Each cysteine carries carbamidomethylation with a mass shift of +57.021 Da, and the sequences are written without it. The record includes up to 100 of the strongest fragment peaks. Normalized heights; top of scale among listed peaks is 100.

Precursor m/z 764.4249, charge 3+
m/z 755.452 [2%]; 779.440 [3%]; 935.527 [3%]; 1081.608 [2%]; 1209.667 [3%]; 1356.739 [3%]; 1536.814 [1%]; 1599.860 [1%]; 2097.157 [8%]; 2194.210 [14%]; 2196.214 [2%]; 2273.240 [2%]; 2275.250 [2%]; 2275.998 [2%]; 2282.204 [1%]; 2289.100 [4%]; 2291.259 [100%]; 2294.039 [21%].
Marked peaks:
y6: 779.440
y8 +GV: 935.527
y13: 1536.814
y18: 2097.157
y19 +P: 2194.210
b7: 755.452
b10 +PTQ: 1081.608
b11 +Q: 1209.667
b12 +F: 1356.739
b15 +GVS: 1599.860
parent: 2291.259
First choice: PPPRPPLPTQQFGVSLQYLR
Confidence: good, 90%
Mods: none
Bonds covered: 8 of 19
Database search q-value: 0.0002
Protein: Rho GTPase-activating protein 8 (Arhgap8, Q9CXP4)
Position in protein: 182-201
Measured neutral mass: 2290.253 Da
Termini: one end was not made by the enzyme

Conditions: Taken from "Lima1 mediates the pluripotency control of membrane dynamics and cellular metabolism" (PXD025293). Species of origin: Mus musculus. The digest was prepared with trypsin. MS/MS acquired on timsTOF Pro. These are deconvoluted peaks, so an ion of higher charge, the precursor included, can appear at its 1+ m/z.